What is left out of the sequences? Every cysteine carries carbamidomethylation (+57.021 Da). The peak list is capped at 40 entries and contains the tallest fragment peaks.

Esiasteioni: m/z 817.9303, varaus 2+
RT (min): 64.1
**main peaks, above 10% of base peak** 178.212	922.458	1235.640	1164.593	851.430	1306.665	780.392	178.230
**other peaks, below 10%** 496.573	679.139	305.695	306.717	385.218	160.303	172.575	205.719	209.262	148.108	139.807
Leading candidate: VASAAAK[GG]AALEEFSR (good)
Chemical formula: C70H115N21O24 | Theoretical neutral mass: 1633.8424 Da | Precursor mass error: +2.2 ppm | Share of listed intensity explained: 40% | Protein match: SWI/SNF complex subunit SMARCC1 (SMARCC1, Q92922) | Protein positions: 710-724 | Organism: Homo sapiens | Stretches of unproven order: V1-A4, L10-R15
Fragment annotation: {"internal AAK[GG]": 385.218, "y6": 780.392, "y7": 851.430, "y8": 922.458, "y9": 1164.593, "y10": 1235.640, "y11": 1306.665}

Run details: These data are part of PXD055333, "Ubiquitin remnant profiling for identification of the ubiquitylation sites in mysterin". The analysed material came from Homo sapiens. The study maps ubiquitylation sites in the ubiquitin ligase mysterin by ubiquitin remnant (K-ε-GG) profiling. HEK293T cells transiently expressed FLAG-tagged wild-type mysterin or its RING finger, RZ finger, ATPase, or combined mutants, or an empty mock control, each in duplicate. Sample details: strain: HEK293T; material: cells; genotype: mysterin ATPase mutant (K2426A/K2775A) overexpression; extract: K-ε-GG ubiquitin remnant peptide enrichment. Protease: trypsin. Spectra from Orbitrap Fusion Lumos, fragmentation method HCD.